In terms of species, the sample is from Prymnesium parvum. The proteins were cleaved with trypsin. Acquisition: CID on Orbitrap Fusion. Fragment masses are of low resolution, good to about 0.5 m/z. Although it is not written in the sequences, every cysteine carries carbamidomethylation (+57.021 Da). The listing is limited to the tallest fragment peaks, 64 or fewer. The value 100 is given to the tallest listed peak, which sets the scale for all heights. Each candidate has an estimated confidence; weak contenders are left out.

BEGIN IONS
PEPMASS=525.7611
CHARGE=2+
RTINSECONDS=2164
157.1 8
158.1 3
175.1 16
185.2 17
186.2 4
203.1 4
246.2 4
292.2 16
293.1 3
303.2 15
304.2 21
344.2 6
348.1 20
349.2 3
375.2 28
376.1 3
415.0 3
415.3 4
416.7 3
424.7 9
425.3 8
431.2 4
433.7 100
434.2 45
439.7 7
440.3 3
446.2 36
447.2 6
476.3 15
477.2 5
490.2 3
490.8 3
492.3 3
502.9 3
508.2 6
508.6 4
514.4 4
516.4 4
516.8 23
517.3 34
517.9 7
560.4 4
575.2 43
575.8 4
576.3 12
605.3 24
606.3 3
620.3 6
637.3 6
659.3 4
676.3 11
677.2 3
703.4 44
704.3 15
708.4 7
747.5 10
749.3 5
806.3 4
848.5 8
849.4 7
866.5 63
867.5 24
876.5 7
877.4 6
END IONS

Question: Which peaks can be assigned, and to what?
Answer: y(1) +R (175.1) | y(2) +E (304.2) | y(3) +A (375.2) | y(4) +A (446.2) | y(5) +E (575.2) | y(6) +Q (703.4) | y(7) +Y (866.5) | y(7)^2 (433.7) | b(2) +AL (185.2) | b(3) +Y (348.1) | b(4) +Q (476.3) | b(5) +E (605.3) | b(6) +A (676.3) | b(7) +A (747.5) | b(8) +E (876.5) | y(7)-18^2 (424.7) | b(6)-17 (659.3) | a(2) or y(1)-18 (157.1) | precursor-18^2 (517.3) | y(3) iso1 (376.1) | y(4) iso1 (447.2) | b(4) iso1 (477.2) | b(5) iso1 (606.3) | b(6) iso1 (677.2) | y(6) iso1 (704.3) | y(7) iso1 (867.5)

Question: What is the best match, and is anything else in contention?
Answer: ALYQEAAER
Probability: 99%
Runners-up: none in contention

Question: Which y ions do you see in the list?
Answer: y1, y2, y3, y4, y5, y6 and y7.

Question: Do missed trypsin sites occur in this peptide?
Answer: There are none.

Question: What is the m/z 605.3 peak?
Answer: What appears at m/z 605.3 is b(5), namely the first 5 residues (ALYQE), charge 1+.

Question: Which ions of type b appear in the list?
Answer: b2, b3, b4, b5, b6, b7 and b8.